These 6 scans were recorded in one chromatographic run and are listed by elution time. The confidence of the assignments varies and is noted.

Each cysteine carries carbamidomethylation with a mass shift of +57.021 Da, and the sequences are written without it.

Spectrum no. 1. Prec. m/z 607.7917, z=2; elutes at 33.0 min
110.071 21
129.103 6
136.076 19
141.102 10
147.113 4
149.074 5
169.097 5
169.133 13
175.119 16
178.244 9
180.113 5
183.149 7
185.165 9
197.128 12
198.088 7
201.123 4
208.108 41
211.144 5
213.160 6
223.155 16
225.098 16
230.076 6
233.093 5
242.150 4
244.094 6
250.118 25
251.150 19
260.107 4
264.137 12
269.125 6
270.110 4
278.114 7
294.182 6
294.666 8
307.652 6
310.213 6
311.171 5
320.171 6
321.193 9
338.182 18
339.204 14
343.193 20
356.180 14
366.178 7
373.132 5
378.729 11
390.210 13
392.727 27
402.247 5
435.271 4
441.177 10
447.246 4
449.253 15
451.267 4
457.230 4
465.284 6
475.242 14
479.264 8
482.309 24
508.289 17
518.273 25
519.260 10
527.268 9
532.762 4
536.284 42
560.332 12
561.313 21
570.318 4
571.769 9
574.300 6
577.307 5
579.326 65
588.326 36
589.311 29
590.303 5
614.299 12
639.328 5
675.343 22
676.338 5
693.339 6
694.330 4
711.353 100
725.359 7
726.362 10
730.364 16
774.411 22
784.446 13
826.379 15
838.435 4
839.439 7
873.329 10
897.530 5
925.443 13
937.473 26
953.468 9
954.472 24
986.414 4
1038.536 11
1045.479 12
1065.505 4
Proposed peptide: NYYVTGDQVR - 0.90
Chemical formula: C53H79N15O18
Matched peaks:
m/z 937.473: y8
m/z 250.118: a2
m/z 675.343: y6
m/z 774.411: y7
m/z 136.076: immonium Y
m/z 175.119: y1
m/z 441.177: b3
m/z 278.114: b2
m/z 574.300: y5
m/z 402.247: y3
Likely interfering peptide: HLSHLPVIVDPSHGTGR, 3+, precursor 608.00. Ions: b2 251.150, b3 338.182, y4 390.210, b4 475.242, y5 527.268, b5 588.326, y6 614.299, y7 711.353, b7 784.446, y8 826.379, b8 897.530, y9 925.443, y10 1038.536

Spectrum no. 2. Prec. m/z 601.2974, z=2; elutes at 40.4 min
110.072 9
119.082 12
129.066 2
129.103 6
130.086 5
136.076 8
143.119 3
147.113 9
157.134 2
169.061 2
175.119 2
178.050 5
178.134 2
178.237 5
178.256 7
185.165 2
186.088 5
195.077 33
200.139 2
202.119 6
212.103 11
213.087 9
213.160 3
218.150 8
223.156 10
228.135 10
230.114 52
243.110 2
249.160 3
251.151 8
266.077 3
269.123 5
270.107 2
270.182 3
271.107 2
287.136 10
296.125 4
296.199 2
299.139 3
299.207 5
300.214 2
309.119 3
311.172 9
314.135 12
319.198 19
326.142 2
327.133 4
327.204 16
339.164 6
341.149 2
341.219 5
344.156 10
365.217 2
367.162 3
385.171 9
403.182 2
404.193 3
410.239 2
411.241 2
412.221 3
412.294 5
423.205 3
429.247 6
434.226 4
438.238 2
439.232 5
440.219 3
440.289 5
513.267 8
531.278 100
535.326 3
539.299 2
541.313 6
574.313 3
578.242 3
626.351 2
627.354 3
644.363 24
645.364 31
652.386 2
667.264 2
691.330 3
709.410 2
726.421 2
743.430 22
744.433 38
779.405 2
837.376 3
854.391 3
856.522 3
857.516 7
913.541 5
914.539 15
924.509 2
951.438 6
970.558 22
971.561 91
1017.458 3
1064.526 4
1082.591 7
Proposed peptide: HLGDEDLGFAK - 0.90
Chemical formula: C53H80N14O18
Matched peaks:
m/z 223.156: a2
m/z 110.072: immonium H
m/z 147.113: y1
m/z 251.151: b2
m/z 218.150: y2
m/z 951.438: y9
m/z 129.103: y1-H2O
m/z 130.086: y1-NH3
m/z 1064.526: y10
m/z 535.326: y5
m/z 423.205: b4
m/z 837.376: b8
m/z 667.264: b6
m/z 365.217: y3
m/z 200.139: y2-H2O
Likely interfering peptide: TQGGIVLPDTAK, 2+, precursor 600.34. Ions: b2 230.114, b3 287.136, y3 319.198, b4 344.156, y4 434.226, y5 531.278, y6 644.363, y7 743.430, y9 913.541, y10 970.558

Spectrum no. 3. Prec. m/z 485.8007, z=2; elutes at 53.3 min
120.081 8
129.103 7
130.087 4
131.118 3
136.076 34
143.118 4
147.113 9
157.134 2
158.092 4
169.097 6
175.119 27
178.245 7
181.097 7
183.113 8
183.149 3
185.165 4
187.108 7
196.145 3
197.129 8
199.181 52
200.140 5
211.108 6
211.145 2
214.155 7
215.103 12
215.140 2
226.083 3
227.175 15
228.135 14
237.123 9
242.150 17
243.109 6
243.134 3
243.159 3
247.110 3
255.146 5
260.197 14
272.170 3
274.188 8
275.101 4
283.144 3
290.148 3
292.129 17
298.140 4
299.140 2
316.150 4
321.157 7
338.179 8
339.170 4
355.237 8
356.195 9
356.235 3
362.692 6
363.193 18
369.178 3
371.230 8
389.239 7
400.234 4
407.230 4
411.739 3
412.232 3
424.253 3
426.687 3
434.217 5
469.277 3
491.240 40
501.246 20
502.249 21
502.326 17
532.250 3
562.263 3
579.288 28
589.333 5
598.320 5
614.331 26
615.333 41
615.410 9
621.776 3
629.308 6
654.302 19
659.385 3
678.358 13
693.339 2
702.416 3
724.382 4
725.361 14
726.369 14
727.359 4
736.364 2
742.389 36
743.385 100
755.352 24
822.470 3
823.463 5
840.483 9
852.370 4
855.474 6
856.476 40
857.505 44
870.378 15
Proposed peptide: INQLLELK - 0.99
Chemical formula: C44H79N11O13
Matched peaks:
m/z 857.505: y7
m/z 502.326: y4
m/z 260.197: y2
m/z 228.135: b2
m/z 840.483: y7-NH3
m/z 147.113: y1
m/z 356.195: b3
m/z 615.410: y5
m/z 371.230: y3-H2O
m/z 338.179: b3-H2O
m/z 389.239: y3
m/z 129.103: y1-H2O
m/z 211.108: b2-NH3
m/z 200.140: a2
m/z 339.170: b3-NH3
m/z 130.087: y1-NH3
m/z 469.277: b4
Likely interfering peptide: ILQIYYR, 2+, precursor 484.78. Ions: y1 175.119, b2 227.175, b3 355.237, y3 501.246, y4 614.331, y5 742.389, y6 855.474

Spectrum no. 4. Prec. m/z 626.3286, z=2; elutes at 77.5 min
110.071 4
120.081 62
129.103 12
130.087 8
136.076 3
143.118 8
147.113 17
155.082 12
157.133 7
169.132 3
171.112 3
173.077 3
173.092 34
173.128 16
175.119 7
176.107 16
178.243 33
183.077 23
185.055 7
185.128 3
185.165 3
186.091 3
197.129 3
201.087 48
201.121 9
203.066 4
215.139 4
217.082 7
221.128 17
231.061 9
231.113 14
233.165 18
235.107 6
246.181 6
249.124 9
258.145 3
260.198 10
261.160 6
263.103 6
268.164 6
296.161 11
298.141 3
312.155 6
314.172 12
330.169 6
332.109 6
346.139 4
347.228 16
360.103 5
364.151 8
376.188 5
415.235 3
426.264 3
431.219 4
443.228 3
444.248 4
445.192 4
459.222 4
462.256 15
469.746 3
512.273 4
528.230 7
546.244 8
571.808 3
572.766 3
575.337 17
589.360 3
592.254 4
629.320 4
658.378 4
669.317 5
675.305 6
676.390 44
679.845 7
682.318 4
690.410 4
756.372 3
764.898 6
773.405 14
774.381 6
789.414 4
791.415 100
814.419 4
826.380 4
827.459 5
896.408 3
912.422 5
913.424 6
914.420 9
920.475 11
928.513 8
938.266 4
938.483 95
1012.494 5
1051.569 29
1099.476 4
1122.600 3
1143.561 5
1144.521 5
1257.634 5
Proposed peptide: EALFDTLDTVK - 0.99
Chemical formula: C56H90N12O20
Matched peaks:
m/z 791.415: y7
m/z 938.483: y8
m/z 120.081: immonium F
m/z 201.087: b2
m/z 676.390: y6
m/z 173.092: a2
m/z 1051.569: y9
m/z 183.077: b2-H2O
m/z 233.165: internal LF-CO
m/z 147.113: y1
m/z 575.337: y5
m/z 347.228: y3
m/z 462.256: y4
m/z 773.405: y7-H2O
m/z 129.103: y1-H2O
m/z 314.172: b3
m/z 296.161: b3-H2O
m/z 920.475: y8-H2O
m/z 130.087: y1-NH3
m/z 364.151: internal FDT
m/z 217.082: internal DT
m/z 157.133: internal AL-CO
m/z 330.169: internal DTL
m/z 261.160: internal LF
m/z 263.103: internal FD
m/z 246.181: y2
m/z 235.107: internal FD-CO
m/z 312.155: internal DTL-H2O
m/z 774.381: y7-NH3
m/z 376.188: internal LFD
m/z 658.378: y6-H2O
m/z 215.139: internal TL
m/z 445.192: internal DTLD
m/z 444.248: y4-H2O
m/z 346.139: internal FDT-H2O
m/z 1122.600: y10
m/z 185.128: internal AL
m/z 469.746: y8^2+
m/z 443.228: b4-H2O
m/z 197.129: internal TL-H2O
Likely interfering peptide: FTVGITDDVTHTSLEIK, 3+, precursor 625.99. Ions: b2 249.124, y2 260.198, y5 589.360, y7 827.459, y8 928.513, y11 1257.634

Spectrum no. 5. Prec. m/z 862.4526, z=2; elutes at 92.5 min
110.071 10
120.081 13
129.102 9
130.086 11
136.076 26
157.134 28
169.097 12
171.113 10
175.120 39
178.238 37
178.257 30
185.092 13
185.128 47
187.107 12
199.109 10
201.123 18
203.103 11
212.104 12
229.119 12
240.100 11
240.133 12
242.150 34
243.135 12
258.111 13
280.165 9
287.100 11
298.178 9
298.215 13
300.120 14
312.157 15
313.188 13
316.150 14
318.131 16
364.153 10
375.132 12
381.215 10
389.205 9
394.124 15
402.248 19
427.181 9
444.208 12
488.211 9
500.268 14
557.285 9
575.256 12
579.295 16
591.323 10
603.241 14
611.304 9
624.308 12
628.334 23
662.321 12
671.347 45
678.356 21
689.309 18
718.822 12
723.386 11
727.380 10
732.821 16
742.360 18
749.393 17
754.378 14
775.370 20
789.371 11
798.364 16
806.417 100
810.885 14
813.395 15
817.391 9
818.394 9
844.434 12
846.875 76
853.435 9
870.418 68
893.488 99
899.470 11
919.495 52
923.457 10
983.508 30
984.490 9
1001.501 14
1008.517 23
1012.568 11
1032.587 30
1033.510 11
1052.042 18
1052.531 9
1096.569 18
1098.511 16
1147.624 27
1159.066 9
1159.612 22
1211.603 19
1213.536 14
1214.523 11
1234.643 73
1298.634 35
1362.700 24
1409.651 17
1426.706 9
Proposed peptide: IALQSDLLGAYSLGM[Oxidation]R - 0.45; or IAIQSDLLGAYSLGM[Oxidation]R - 0.45
Matched peaks under the best match:
m/z 806.417: y8-CH4SO
m/z 1234.643: y12-CH4SO
m/z 870.418: y8
m/z 185.128: b2
m/z 175.120: y1
m/z 1298.634: y12
m/z 242.150: internal LGA
m/z 983.508: y9
m/z 1032.587: y10-CH4SO
m/z 157.134: a2
m/z 136.076: immonium Y
m/z 1362.700: y13-CH4SO
m/z 628.334: b6
m/z 678.356: y6-CH4SO
m/z 1211.603: y11
m/z 742.360: y6
m/z 1096.569: y10
m/z 749.393: y7-CH4SO
m/z 579.295: y5
m/z 813.395: y7
m/z 316.150: internal SDL
m/z 298.215: b3
m/z 313.188: internal ALQ
m/z 444.208: internal LQSD
m/z 1426.706: y13
m/z 611.304: b6-NH3

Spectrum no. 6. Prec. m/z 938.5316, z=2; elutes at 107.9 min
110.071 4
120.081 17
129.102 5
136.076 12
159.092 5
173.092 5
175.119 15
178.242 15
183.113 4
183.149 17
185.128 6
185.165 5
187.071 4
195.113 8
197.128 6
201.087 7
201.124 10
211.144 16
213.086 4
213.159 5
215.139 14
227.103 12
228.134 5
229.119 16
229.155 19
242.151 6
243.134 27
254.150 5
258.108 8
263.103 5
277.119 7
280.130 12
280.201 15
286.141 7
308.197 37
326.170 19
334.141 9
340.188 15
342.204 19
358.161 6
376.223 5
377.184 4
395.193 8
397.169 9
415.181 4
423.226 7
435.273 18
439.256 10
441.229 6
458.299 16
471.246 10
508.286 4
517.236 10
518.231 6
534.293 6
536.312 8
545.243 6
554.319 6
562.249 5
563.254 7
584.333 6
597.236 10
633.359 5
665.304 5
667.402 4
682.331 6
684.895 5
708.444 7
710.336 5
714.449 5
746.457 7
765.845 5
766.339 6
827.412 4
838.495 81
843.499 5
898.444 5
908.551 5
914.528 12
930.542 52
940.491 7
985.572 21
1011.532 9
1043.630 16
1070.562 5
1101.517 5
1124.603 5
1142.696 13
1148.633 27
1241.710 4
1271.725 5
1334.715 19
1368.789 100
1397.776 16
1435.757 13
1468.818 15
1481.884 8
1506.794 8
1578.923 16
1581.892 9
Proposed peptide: EAPPLPEVLPGLLDLFR - 0.99
Chemical formula: C89H142N20O24
Matched peaks:
m/z 1368.789: y12
m/z 838.495: y15^2+
m/z 930.542: y8
m/z 308.197: internal PPL
m/z 342.204: internal EVL
m/z 326.170: internal PEV
m/z 435.273: y3
m/z 120.081: immonium F
m/z 1578.923: y14
m/z 1043.630: y9
m/z 340.188: internal LPE
m/z 175.119: y1
m/z 1142.696: y10
m/z 280.130: b3-H2O
m/z 439.256: internal LPEV
m/z 536.312: internal PLPEV
m/z 395.193: b4
m/z 1481.884: y13
m/z 201.087: b2
m/z 534.293: internal PPLPE
m/z 684.895: y12^2+
m/z 633.359: internal PPLPEV
m/z 173.092: a2
m/z 377.184: b4-H2O
Likely interfering peptide: LAGEATWYAAEIIEALR, 2+, precursor 939.00. Ions: b2 185.128, b3 242.151, y6 714.449, y7 843.499, y8 914.528, y9 985.572, y10 1148.633, y11 1334.715, y12 1435.757, y13 1506.794

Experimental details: The sample was obtained from Moorella thermoacetica ATCC 39073. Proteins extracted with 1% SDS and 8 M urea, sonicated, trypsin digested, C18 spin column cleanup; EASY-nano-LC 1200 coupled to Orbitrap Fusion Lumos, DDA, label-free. The sample: strain: ATCC 39073. Enzyme used for proteolysis: trypsin. Spectra were acquired by HCD fragmentation; the instrument was Orbitrap Fusion Lumos.